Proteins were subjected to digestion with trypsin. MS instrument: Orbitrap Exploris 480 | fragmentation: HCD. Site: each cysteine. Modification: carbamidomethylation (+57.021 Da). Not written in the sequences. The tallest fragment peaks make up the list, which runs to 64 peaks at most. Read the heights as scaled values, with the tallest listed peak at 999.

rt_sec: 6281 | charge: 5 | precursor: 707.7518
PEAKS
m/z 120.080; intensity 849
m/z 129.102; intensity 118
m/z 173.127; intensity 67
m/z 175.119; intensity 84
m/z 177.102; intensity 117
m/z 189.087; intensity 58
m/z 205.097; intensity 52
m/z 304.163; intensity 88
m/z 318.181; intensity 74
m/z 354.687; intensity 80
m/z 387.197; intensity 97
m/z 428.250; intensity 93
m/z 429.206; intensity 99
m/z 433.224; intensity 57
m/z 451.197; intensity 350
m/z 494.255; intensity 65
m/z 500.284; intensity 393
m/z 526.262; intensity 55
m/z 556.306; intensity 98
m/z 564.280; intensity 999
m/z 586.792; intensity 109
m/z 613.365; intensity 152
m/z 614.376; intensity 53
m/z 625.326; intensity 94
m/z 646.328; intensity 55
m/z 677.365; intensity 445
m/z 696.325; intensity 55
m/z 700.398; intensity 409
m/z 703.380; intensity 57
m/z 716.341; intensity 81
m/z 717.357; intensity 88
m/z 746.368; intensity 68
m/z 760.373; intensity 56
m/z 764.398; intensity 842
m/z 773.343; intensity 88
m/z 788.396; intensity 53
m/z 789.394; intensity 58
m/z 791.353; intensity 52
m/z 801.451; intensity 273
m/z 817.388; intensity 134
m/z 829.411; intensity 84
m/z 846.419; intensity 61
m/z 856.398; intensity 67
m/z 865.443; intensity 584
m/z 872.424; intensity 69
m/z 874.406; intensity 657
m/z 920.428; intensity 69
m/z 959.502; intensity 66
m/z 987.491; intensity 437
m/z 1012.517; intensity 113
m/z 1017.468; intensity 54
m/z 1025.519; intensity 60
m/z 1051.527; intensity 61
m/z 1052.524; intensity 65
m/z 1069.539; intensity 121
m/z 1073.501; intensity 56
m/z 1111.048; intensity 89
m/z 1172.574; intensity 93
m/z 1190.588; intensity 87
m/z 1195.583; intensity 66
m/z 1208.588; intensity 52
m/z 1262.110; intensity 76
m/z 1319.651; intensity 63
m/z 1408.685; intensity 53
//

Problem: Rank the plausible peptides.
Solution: KLADQCTGLQGFLVFHSFGGGTGSGFTSLLM[Oxidation]ER 0.99

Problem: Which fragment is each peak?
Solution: 564.280 = y_4 | 120.080 = imm F | 764.398 = y_6 | 874.406 = b_8 | 865.443 = y_7 | 677.365 = y_5 | 987.491 = b_9 | 700.398 = y_6-CH4SO | 500.284 = y_4-CH4SO | 451.197 = y_3 | 801.451 = y_7-CH4SO | 613.365 = y_5-CH4SO | 817.388 = b_7 | 1069.539 = y_9 | 177.102 = int(GF-CO) | 1012.517 = y_8 | 586.792 = b_11++ | 556.306 = b_5 | 387.197 = y_3-CH4SO | 428.250 = b_4 | 1172.574 = b_11 | 1111.048 = b_21++ | 304.163 = y_2 | 175.119 = y_1 | 716.341 = b_6 | 1262.110 = b_25++ | 318.181 = int(GFL) | 920.428 = y_18-NH3++ | 856.398 = b_8-H2O | 1195.583 = y_11-H2O | 959.502 = a_9 | 494.255 = b_9++ | 1052.524 = y_9-NH3 | 1319.651 = b_12 | 846.419 = a_8 | 1051.527 = y_9-H2O | 1025.519 = b_18++ | 789.394 = a_7 | 189.087 = int(TS) | 433.224 = y_7++ | 526.262 = y_9-H2O++ | 788.396 = y_22+++ | 205.097 = int(GF)